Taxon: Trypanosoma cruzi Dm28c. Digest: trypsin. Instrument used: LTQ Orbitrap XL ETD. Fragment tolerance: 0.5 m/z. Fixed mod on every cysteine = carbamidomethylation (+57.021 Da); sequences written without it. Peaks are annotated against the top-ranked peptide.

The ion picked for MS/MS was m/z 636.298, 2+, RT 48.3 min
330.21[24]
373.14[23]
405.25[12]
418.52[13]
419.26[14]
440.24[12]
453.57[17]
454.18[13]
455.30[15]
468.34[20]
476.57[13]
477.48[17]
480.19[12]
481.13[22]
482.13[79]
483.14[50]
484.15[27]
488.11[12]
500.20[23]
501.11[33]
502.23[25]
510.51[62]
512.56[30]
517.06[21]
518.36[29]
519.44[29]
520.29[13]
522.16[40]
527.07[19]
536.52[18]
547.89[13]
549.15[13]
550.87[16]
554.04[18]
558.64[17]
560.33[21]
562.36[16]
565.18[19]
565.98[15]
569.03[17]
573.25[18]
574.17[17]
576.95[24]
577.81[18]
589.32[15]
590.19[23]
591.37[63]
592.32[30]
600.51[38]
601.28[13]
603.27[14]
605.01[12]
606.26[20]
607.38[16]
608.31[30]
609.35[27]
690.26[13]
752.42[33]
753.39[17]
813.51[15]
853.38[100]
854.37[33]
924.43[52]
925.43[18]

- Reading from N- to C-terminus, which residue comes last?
  A (alanine).

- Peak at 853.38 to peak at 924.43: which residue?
  It works out to 71.05, which fits alanine (A) (residue mass 71.04).

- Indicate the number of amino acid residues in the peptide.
  Its length is 11 residues.

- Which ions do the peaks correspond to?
  522.16 [y4], 752.42 [y6], 853.38 [y7], 924.43 [y8], 519.44 [y9 2+], 419.26 [b4], 330.21 [b3-H2O], 753.39 [y6 13C], 854.37 [y7 13C], 925.43 [y8 13C]

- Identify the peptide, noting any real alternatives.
  FSLATDDERFA
Match probability: 0.99

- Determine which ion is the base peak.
  Identity of m/z 853.38: y7 - the last 7 residues (TDDERFA), charge 1+.